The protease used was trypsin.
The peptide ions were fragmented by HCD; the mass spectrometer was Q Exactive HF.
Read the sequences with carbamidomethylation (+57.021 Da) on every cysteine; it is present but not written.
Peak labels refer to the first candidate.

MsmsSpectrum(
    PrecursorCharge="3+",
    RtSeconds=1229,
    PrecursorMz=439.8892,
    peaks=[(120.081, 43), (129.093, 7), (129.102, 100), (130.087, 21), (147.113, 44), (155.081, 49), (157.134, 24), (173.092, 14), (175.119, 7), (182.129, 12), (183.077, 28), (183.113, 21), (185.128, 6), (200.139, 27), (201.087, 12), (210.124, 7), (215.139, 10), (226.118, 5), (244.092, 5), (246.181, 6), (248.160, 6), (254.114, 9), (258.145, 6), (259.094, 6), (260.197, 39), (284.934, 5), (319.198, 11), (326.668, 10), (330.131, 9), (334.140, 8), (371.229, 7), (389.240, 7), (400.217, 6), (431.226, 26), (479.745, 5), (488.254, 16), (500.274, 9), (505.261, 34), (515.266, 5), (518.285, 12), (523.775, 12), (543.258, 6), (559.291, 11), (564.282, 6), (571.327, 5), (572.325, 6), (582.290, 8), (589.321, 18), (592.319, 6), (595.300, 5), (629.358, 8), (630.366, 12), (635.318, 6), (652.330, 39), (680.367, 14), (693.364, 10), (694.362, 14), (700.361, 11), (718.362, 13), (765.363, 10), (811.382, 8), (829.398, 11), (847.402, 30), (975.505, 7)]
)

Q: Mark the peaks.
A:
147.113,y1
260.197,y2
389.240,y3
518.285,y4
589.321,y5
718.362,y6
847.402,y7
975.505,y8
488.254,y8^2
523.775,y9^2
559.291,y10^2
201.087,b2
129.102,y1-H2O
130.087,y1-NH3
371.229,y3-H2O
500.274,y4-H2O
700.361,y6-H2O
829.398,y7-H2O
479.745,y8-NH3^2
515.266,y9-NH3^2
183.077,b2-H2O
254.114,b3-H2O
582.290,b6-H2O
173.092,a2
330.131,internal EEA
400.217,internal AAKE

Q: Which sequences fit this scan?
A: {"EAAAKEEAEEIK": 0.99}